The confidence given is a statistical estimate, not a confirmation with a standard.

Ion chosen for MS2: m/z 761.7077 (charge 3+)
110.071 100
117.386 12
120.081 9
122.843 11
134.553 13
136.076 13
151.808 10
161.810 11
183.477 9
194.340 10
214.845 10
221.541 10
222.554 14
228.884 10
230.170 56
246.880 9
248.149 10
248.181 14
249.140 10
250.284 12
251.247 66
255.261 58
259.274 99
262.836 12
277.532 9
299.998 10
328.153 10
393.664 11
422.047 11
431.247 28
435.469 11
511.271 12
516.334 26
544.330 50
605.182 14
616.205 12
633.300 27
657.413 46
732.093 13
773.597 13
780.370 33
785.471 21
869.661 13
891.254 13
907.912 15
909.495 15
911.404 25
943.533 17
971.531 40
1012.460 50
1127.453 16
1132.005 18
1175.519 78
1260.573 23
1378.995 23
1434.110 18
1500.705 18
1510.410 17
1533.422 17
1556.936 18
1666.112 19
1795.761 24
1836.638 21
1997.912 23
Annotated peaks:
633.300	y5
780.370	y6 +F
911.404	y7 +M
1012.460	y8 +T
1175.519	y9 +Y
431.247	b3 +(+229.16)-GSG
544.330	b4 +L
657.413	b5 +L
785.471	b6 +Q
971.531	b8 +GE
516.334	a4
110.071	imm H
120.081	imm F
136.076	imm Y
230.170	intact tag
Hits:
#1 (+229.16)-GSGLLQGEHYTMFSGH(+57.02)YI	70%
Observed mass: 2282.101 Da

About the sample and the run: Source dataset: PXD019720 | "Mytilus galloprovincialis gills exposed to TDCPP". The sample was obtained from Mytilus galloprovincialis. Conditions of this sample: run type: fraction series; material: gills; mixed conditions: control, solvent control (acetone) and TDCPP 10 µg/L at 7 and 28 days; extract: high pH reversed-phase peptide fraction; fraction: fraction 7. The digestion used trypsin. The instrument used was LTQ Orbitrap Elite.